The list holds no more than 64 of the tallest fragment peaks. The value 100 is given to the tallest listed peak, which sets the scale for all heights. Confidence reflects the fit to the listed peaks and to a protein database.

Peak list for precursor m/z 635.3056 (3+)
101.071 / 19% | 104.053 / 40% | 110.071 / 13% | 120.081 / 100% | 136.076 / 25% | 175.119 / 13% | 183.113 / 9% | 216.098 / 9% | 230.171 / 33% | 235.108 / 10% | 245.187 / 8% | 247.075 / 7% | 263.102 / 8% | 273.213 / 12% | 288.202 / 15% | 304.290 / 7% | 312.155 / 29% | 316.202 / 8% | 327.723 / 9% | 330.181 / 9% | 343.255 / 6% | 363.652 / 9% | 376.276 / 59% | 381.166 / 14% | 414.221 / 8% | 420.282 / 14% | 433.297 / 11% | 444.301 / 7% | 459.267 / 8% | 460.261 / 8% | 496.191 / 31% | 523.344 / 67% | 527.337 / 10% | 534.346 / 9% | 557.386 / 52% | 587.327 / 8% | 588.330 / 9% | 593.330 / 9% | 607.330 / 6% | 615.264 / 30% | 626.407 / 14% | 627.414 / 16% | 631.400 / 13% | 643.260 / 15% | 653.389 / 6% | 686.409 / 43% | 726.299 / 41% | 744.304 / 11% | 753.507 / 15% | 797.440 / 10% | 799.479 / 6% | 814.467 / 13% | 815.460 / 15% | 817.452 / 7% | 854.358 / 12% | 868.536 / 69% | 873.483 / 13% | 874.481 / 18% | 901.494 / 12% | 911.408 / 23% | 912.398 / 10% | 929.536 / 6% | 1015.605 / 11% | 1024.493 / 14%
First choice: (+229.16)-C(+47.98)DFTQMSQYFK(+229.16)
Estimated confidence: fairly high, 90%
Modifications: a TMT 6/10/11-plex tag on the N-terminus, trioxidation on C1 and a TMT 6/10/11-plex tag on K11
Formula: C78[13C]8H128N16[15N]2O26S2
Monoisotopic mass: 1902.8898 Da
Precursor error: +2.7 ppm
Intensity explained: 51%
Neutral mass: 1902.895 Da
Peak assignments: 120.08 [Imm-F], 523.34 [y2], 376.28 [y1], 686.41 [y3], 726.30 [b4-H2O], 104.05 [Imm-M], 230.17 [intact tag], 496.19 [b2], 615.26 [a3], 136.08 [Imm-Y], 101.07 [Imm-Q], 643.26 [b3], 381.17 [b1], 814.47 [y4], 854.36 [b5-H2O], 901.49 [y5], 744.30 [b4], 797.44 [y4-NH3], 235.11 [internal-DF-CO], 216.10 [internal-SQ], 263.10 [internal-DF]

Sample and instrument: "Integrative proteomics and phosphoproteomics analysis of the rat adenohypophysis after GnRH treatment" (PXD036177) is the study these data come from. Biological source: Rattus norvegicus. The sample: material: adenohypophysis; multiplexed conditions: negative control and GnRH (gonadorelin) treated. Peptides were produced with trypsin as the protease. Run on Q Exactive HF, fragmented with HCD.